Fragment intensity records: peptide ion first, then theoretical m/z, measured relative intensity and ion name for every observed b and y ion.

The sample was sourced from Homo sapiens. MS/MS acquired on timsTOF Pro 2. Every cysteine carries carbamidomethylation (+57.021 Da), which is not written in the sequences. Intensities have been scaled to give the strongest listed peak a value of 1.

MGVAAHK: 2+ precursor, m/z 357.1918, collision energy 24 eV
```
582.336  1.00 (y6)
426.246  0.49 (y4)
525.314  0.45 (y5)
284.172  0.37 (y2)
430.212  0.25 (b5)
567.271  0.22 (b6)
355.209  0.21 (y3)
```

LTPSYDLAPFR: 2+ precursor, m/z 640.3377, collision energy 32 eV
```
603.361  1.00 (y5)
881.452  0.96 (y7)
419.240  0.68 (y3)
718.388  0.67 (y6)
1065.536  0.65 (y9)
968.484  0.55 (y8)
562.287  0.42 (b5)
490.277  0.35 (y4)
790.398  0.27 (b7)
677.314  0.26 (b6)
861.435  0.17 (b8)
```

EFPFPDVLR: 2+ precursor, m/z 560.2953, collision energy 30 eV
```
599.351  1.00 (y5)
843.472  0.95 (y7)
746.420  0.24 (y6)
277.118  0.21 (b2)
502.298  0.16 (y4)
288.203  0.12 (y2)
374.171  0.09 (b3)
387.271  0.02 (y3)
```